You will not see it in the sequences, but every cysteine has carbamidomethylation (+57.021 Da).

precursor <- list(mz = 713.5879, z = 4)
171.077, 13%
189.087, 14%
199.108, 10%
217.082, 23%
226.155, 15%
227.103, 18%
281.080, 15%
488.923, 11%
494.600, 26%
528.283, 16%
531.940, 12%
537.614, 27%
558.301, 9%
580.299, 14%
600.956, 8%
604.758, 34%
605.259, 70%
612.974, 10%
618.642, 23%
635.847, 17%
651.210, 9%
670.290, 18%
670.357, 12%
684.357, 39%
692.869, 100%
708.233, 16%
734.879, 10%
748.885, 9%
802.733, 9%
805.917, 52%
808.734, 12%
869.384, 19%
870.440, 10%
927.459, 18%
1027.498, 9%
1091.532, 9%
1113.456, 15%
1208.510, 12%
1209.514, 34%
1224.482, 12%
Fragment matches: 199.108: internal-PE-CO, 217.082: y2-CH4SO, 227.103: internal-PE, 281.080: y2, 494.600: b13+++, 537.614: b14+++, 580.299: b15+++, 618.642: b16+++, 635.847: b11++, 670.290: y5, 684.357: b12-NH3++, 692.869: b12++, 805.917: b14++, 808.734: b21+++, 869.384: y7, 927.459: b16++, 1027.498: b18++, 1091.532: b19++, 1113.456: y9, 1224.482: y10-NH3
Leading candidate: [Acetyl]-SLRNRLSKSGENPEQDEAQKNFM[Oxidation]D (more likely than not) / SLRNRLSK[Acetyl]SGENPEQDEAQKNFM[Oxidation]D (less likely)
The fragments leave the site open.
Taxon: Mus musculus
Neutral mass: 2850.322 Da

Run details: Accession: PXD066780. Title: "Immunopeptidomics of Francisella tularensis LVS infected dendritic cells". The workflow contained no protease digestion step. The instrument in this experiment was Q Exactive.